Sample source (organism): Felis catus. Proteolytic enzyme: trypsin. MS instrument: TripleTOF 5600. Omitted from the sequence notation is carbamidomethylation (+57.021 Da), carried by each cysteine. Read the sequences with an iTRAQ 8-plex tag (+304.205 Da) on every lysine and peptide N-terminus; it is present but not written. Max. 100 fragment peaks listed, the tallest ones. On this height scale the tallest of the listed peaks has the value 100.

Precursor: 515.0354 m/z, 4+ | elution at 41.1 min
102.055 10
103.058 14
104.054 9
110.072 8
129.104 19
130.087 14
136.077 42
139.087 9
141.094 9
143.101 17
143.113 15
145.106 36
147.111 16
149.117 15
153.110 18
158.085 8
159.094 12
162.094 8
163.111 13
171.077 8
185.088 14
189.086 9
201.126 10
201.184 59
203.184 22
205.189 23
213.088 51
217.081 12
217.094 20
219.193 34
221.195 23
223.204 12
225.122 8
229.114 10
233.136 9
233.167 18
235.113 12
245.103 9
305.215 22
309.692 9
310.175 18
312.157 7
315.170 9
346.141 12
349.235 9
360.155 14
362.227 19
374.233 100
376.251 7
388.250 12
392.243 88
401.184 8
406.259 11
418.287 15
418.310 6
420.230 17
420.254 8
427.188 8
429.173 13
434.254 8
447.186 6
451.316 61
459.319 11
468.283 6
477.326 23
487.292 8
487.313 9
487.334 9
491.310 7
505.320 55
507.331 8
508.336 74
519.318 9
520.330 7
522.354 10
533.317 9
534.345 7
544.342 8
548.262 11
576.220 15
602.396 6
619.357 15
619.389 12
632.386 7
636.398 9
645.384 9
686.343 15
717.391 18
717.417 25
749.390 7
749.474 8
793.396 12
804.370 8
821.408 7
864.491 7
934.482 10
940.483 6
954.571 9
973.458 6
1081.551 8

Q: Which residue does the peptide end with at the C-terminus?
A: Lysine, K.

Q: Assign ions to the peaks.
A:
y1 451.316
y2 508.336
y3 636.398
y4 749.474
b1 392.243
b2 505.320
b4 717.417
b5 864.491
y2-NH3 491.310
b2-H2O 487.313
a2 477.326
PDF internal 360.155
PDFS internal 447.186
imm. E 102.055

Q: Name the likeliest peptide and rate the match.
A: SLPDFSELDLQGK
Confidence: 99%
Other contenders: none

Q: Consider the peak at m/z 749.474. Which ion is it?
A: At m/z 749.474 the ion is y4, which denotes the last 4 residues (LQGK), charge 1+.

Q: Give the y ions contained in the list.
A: y1, y2, y3 and y4.